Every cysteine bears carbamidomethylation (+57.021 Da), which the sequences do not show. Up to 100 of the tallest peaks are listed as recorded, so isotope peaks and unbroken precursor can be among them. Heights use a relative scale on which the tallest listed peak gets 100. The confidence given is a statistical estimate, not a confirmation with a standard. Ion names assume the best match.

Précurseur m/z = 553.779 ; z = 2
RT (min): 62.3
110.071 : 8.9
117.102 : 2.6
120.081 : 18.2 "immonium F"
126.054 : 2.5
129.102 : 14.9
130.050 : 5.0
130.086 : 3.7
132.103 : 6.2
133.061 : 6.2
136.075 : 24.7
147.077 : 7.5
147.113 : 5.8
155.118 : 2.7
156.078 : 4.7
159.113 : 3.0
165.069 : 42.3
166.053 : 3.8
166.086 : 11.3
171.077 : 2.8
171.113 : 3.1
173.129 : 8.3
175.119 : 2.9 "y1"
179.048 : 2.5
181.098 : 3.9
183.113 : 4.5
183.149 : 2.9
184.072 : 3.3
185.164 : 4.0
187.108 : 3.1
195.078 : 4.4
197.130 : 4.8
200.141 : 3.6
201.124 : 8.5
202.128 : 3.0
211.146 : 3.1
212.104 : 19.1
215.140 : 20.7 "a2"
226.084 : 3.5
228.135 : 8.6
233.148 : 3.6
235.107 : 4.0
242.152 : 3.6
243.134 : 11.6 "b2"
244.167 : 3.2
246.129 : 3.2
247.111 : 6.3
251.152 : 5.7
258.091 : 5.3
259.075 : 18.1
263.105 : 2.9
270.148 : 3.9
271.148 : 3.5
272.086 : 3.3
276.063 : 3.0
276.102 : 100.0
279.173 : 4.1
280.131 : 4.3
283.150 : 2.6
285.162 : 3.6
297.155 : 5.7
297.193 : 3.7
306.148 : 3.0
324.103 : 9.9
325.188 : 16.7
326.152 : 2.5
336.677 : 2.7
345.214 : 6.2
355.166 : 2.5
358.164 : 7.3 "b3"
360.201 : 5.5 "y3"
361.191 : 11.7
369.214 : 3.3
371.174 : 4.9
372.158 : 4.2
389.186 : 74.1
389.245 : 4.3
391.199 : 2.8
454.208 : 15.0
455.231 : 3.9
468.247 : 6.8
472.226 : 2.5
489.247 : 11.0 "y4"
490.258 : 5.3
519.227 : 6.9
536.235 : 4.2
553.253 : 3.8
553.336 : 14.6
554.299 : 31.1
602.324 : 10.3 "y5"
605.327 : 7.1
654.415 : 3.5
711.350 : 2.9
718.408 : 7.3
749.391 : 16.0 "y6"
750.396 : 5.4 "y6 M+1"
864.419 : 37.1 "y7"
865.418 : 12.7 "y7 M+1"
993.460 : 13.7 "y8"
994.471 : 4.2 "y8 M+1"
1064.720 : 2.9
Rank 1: LEDFIENAR (confidence 0.99)
PTMs: none
Chemical formula: C48H75N13O17
Theoretical neutral mass: 1105.5404 Da
Share of listed intensity explained: 20%
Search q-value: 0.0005
Precursor neutral mass: 1105.543 Da

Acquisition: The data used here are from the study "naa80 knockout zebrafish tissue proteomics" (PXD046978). Material from Danio rerio was analysed. Sample conditions: material: gut; genotype: wild type. Enzyme used for proteolysis: trypsin. Acquisition details: instrument Orbitrap Exploris 480, fragmentation HCD.